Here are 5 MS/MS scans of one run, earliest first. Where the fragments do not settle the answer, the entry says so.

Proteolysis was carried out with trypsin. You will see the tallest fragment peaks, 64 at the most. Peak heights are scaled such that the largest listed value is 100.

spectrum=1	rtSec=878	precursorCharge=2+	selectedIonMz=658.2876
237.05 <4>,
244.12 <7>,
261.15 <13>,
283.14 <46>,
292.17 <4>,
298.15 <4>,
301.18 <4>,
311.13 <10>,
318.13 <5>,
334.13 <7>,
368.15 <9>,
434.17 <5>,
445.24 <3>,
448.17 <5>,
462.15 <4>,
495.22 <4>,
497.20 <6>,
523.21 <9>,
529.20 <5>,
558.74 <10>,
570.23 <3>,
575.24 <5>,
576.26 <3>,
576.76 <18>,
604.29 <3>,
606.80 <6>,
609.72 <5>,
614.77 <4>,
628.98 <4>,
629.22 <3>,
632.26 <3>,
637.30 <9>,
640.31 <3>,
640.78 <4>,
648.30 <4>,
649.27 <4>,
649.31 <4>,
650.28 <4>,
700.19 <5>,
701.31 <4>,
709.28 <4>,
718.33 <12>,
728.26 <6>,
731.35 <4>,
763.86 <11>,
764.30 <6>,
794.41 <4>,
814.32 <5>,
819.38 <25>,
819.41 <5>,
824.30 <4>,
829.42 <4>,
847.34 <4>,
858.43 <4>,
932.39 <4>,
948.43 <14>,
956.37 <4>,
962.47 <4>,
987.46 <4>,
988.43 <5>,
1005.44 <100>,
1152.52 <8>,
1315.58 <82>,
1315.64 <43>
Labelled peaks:
- y2, 261.15
- y5, 604.29
- y6, 718.33
- y7, 819.38
- y8, 948.43
- y9, 1005.44
- y10, 1152.52
- y10 2+, 576.76
- b2, 311.13
- b3, 368.15
- b4, 497.20
- b8, 956.37
- y6-NH3, 701.31
- y9-H2O, 987.46
- y9-NH3, 988.43
- b7-NH3, 824.30
- a2, 283.14
- precursor-H2O 2+, 649.27
- precursor, 1315.58
Sequence: YFGETNEDVNK
How sure: near certain, 99%
Other candidates: nothing close
Mods: none
Explained intensity: 59%
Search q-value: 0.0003
Order not shown by the fragments: E7-D8, N10-K11

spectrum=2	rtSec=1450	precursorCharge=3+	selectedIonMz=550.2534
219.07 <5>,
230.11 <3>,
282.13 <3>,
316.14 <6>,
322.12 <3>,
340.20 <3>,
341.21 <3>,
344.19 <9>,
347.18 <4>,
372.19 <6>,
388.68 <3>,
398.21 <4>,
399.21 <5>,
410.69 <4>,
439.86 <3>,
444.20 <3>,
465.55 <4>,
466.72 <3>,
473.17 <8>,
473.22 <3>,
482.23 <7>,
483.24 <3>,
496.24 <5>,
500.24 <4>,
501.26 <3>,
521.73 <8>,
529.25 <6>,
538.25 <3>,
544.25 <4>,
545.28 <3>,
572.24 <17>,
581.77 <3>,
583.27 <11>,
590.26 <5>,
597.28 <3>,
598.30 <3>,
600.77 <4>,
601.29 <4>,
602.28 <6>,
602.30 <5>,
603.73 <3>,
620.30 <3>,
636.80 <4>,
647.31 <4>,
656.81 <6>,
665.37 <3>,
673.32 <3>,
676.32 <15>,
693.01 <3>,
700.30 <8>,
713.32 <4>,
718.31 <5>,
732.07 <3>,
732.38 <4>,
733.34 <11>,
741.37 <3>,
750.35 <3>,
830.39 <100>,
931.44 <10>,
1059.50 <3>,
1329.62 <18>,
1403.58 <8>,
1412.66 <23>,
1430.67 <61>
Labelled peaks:
- y4, 398.21
- y5, 529.25
- y6, 676.32
- y7, 733.34
- y8, 830.39
- y9, 931.44
- y10, 1059.50
- y13 2+, 636.80
- y14, 1329.62
- y15, 1430.67
- b2, 219.07
- b7, 590.26
- b8, 718.31
- y10-NH3 2+, 521.73
- y14-NH3 2+, 656.81
- y15-H2O, 1412.66
- b6-H2O, 473.17
- b7-H2O, 572.24
- b8-H2O, 700.30
- precursor-H2O 3+, 544.25
Sequence: SMTGGGVQTPGFMGHGK
How sure: near certain, 99%
Other candidates: nothing close
Mods: none
Explained intensity: 64%
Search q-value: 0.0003
Order not shown by the fragments: S1-M2, G5-V7, G14-K17

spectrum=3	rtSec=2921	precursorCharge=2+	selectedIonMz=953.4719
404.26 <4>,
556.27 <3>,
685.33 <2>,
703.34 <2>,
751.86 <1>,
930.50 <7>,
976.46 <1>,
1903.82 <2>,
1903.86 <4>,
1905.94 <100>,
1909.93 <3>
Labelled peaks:
- y3, 404.26
- y9, 930.50
- b6, 556.27
- b7, 703.34
- b9, 976.46
- b7-H2O, 685.33
- precursor, 1905.94
Sequence: GEGLQAFC(cam)IPGSVADTRK
How sure: toss-up, 60%
Other candidates: another sequence or form [toss-up, 40%]

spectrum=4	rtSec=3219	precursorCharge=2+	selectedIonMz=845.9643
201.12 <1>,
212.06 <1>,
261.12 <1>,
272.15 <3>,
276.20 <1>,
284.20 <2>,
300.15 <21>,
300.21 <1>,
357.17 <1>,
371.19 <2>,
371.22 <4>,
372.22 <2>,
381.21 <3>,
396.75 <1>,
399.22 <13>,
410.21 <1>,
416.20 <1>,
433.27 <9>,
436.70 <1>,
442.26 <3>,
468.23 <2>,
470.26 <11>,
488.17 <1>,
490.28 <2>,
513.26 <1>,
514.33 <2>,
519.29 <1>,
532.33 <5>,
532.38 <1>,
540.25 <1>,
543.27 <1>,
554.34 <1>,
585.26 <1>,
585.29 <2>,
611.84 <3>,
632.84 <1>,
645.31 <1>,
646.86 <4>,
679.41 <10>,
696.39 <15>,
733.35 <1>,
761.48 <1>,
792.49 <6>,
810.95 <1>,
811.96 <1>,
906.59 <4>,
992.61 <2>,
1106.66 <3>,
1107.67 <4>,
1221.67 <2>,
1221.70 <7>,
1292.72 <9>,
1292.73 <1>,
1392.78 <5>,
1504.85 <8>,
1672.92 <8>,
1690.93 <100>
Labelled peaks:
- y4, 433.27
- y5, 532.33
- y6, 679.41
- y7, 792.49
- y9, 992.61
- y11, 1106.66
- y12, 1221.67
- y13, 1292.72
- y13 2+, 646.86
- y14 2+, 696.39
- y15, 1504.85
- b3, 300.15
- b4, 399.22
- b5, 470.26
- b6, 585.29
- y5-H2O, 514.33
- b4-H2O, 381.21
- a3, 272.15
- a4, 371.22
- a5, 442.26
- precursor, 1690.93
- internal IVA, 284.20
- y11 iso1, 1107.67
Sequence: ADIVADGGSILFVGTKK
How sure: near certain, 99%
Other candidates: nothing close
Mods: none
Explained intensity: 79%
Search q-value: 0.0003
Order not shown by the fragments: A1-D2, S9-I10, G14-K17

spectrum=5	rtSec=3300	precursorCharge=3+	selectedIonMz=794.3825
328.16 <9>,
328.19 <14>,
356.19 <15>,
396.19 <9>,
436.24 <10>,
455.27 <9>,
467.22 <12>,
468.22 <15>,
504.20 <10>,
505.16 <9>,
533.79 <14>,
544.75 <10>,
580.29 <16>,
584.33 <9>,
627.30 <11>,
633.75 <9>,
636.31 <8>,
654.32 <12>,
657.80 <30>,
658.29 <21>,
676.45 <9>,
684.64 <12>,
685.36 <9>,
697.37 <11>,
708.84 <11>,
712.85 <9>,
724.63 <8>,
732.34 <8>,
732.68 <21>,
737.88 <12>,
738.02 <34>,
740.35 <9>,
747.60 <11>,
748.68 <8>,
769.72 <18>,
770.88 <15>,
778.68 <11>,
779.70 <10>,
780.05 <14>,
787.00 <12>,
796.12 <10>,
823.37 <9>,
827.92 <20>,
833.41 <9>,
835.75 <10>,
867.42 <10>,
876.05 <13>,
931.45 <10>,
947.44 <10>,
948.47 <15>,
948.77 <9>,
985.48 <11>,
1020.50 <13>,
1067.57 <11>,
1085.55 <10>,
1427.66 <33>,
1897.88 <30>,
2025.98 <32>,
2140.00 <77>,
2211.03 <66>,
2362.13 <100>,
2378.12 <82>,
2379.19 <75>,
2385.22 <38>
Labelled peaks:
- y8 2+, 544.75
- y10 2+, 657.80
- y11, 1427.66
- y12 2+, 770.88
- y15, 1897.88
- y17, 2025.98
- y18, 2140.00
- y19, 2211.03
- b4, 356.19
- b11, 1067.57
- b5-NH3, 396.19
- b6-NH3, 467.22
Sequence: GIANGAEDILIPEKYDYDEQK
How sure: very likely, 85%
Other candidates: another sequence or form [long shot, 15%]
Mods: none
Explained intensity: 28%
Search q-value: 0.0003
Order not shown by the fragments: G1-I2, G5-A6, E7-I9, P12-E13, K14-K21